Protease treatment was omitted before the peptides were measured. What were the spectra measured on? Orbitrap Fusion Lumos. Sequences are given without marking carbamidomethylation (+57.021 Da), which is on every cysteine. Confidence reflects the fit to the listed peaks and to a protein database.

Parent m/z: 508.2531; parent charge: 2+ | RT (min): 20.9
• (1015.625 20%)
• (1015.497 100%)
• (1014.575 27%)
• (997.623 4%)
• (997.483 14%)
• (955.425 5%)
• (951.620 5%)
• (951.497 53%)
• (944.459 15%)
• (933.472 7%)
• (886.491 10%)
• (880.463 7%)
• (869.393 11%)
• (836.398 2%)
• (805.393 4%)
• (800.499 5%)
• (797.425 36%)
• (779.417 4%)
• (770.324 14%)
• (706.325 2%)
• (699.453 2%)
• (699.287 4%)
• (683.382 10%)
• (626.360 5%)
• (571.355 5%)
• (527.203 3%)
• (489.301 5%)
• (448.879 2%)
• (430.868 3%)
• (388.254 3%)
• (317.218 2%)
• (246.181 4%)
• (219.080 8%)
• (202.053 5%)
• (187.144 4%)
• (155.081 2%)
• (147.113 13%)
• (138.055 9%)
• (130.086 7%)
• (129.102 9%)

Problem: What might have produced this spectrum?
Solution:
  AM(ox)NGHTAAVK (confidence 99%)

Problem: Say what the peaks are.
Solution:
ion	m/z
y1-H2O	129.102
y1-NH3	130.086
y1	147.113
b2-CH4SO	155.081
b2	219.080
y2	246.181
y3	317.218
y4	388.254
y5	489.301
b5	527.203
y6	626.360
y7	683.382
b7	699.287
b8-CH4SO	706.325
b8	770.324
y8-H2O	779.417
y8	797.425
b9-CH4SO	805.393
b9	869.393
y9-CH4SO	880.463
y9	944.459
p	1015.497

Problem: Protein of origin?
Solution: Ankyrin repeat domain-containing protein 17 (ANKRD17, O75179), residues 1226 to 1235.